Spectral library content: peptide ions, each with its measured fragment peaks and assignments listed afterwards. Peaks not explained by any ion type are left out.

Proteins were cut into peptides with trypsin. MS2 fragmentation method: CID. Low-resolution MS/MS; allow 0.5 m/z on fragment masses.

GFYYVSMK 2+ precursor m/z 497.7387
mass=177.04;height=286 = a2
mass=205.01;height=308 = b2
mass=365.02;height=175 = y3
mass=365.98;height=47 = y3 iso1
mass=368.03;height=194 = b3
mass=368.96;height=65 = b3 iso1
mass=395.68;height=281 = y6++
mass=464.07;height=158 = y4
mass=465.16;height=58 = y4 iso1
mass=488.30;height=428 = prec-H2O++
mass=531.02;height=61 = b4
mass=627.07;height=450 = y5
mass=628.11;height=207 = y5 iso1
mass=630.10;height=158 = b5
mass=631.07;height=85 = b5 iso1
mass=717.21;height=56 = b6
mass=790.05;height=999 = y6
mass=791.08;height=603 = y6 iso1
Estimated confidence: 95%

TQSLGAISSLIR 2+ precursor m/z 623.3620
mass=230.05;height=325 = b2
mass=288.08;height=119 = y2
mass=298.96;height=81 = b3-H2O
mass=317.03;height=99 = b3
mass=384.07;height=77 = y3-NH3
mass=401.17;height=88 = y3
mass=412.10;height=337 = b4-H2O
mass=429.90;height=135 = b4
mass=488.20;height=306 = y4
mass=489.13;height=93 = y4 iso1
mass=540.00;height=120 = b6-H2O
mass=558.03;height=162 = b6
mass=575.18;height=687 = y5
mass=576.15;height=212 = y5 iso1
mass=614.36;height=999 = prec-H2O++
mass=653.22;height=87 = b7-H2O
mass=654.20;height=124 = b7-NH3
mass=671.06;height=212 = b7
mass=672.11;height=74 = b7 iso1
mass=688.21;height=344 = y6
mass=758.20;height=140 = b8
mass=759.22;height=217 = y7
mass=760.17;height=106 = y7 iso1
mass=816.21;height=656 = y8
mass=817.19;height=349 = y8 iso1
mass=929.28;height=160 = y9
mass=930.21;height=87 = y9 iso1
mass=1016.33;height=671 = y10
mass=1017.29;height=481 = y10 iso1
mass=1071.27;height=83 = b11
Estimated confidence: 99%

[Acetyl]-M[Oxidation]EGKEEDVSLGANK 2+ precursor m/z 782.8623
mass=261.02;height=182 = y2
mass=389.01;height=297 = y4
mass=589.20;height=507 = y6
mass=590.14;height=176 = y6 iso1
mass=623.80;height=417 = y12++
mass=688.21;height=999 = y7
mass=689.15;height=476 = y7 iso1
mass=774.73;height=624 = prec-NH3++
mass=803.17;height=246 = y8
mass=932.14;height=447 = y9
mass=933.25;height=133 = y9 iso1
mass=976.16;height=114 = b8
mass=1045.19;height=140 = b9-H2O
mass=1061.20;height=383 = y10
mass=1062.16;height=309 = y10 iso1
mass=1176.22;height=122 = b10
Estimated confidence: 99%